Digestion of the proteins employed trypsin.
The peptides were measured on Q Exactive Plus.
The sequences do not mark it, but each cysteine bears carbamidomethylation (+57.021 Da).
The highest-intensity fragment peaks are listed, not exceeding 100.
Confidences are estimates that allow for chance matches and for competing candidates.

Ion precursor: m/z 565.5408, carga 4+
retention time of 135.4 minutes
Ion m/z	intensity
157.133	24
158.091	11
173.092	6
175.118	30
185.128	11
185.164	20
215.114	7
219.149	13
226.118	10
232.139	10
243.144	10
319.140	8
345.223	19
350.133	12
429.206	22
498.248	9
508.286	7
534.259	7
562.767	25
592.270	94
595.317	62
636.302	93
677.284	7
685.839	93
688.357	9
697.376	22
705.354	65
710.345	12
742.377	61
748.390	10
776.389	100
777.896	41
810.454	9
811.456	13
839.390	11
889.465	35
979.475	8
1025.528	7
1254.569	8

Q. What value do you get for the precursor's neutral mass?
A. 2258.134 Da [(m/z − 1.00728) × 4].

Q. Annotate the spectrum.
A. 175.118 y1; 232.139 y2; 345.223 y3; 508.286 y4; 595.317 y5; 710.345 y6; 839.390 y7; 498.248 y8^2; 562.767 y9^2; 636.302 y10^2; 685.839 y11^2; 742.377 y12^2; 777.896 y13^2; 243.144 b2; 429.206 b4; 592.270 b5; 705.354 b6; 776.389 b7; 158.091 y1-17; 215.114 y2-17; 1254.569 y10-17; 226.118 b2-17; 157.133 internal LA-28; 185.128 internal LA; 350.133 internal ADY

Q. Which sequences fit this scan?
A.
1. NKADYLALVFEREDSYLGR - 0.99

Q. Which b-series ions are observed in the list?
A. b2, b4, b5, b6 and b7.